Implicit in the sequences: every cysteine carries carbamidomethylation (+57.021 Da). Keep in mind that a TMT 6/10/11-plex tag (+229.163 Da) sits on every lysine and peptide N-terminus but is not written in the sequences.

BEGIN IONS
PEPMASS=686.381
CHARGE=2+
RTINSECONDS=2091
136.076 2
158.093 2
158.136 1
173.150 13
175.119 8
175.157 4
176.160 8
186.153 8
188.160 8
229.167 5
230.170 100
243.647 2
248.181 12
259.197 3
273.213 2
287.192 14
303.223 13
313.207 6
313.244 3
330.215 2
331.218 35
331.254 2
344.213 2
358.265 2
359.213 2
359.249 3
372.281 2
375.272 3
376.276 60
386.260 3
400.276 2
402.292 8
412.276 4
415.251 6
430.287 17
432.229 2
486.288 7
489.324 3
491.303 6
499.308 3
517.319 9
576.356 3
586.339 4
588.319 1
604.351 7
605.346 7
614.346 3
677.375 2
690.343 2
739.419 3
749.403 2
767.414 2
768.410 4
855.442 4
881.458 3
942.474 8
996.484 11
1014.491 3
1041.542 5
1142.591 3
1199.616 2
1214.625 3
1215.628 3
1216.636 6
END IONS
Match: TVSSYNDK (99%)
Formula: C54[13C]8H100N12[15N]2O20
Calculated mass: 1370.7447 Da
Share of listed intensity explained: 68%
Cleavages seen: 7 of 7
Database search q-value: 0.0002
Neutral mass: 1370.747 Da
Order not fixed by the main ion series: none
Ion assignments: [(136.08, "imm(Y)"), (230.17, "cleaved tag"), (303.22, "a1"), (331.22, "b1"), (358.27, "y1-H2O"), (359.25, "y1-NH3"), (376.28, "y1"), (402.29, "a2"), (412.28, "b2-H2O"), (430.29, "b2"), (489.32, "a3"), (491.30, "y2"), (499.31, "b3-H2O"), (517.32, "b3"), (576.36, "a4"), (586.34, "b4-H2O"), (588.32, "y3-NH3"), (604.35, "b4"), (605.35, "y3"), (677.38, "precursor-H2O++"), (739.42, "a5"), (749.40, "b5-H2O"), (767.41, "b5"), (768.41, "y4"), (855.44, "y5"), (881.46, "b6"), (942.47, "y6"), (996.48, "b7"), (1041.54, "y7")]

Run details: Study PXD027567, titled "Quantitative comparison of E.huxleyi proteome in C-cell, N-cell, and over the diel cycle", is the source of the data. Species: Emiliania huxleyi. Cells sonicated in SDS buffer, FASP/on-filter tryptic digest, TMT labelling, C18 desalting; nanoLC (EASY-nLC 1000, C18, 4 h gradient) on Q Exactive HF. Proteins were subjected to digestion with trypsin. Fragmentation: HCD; instrument: Q Exactive HF.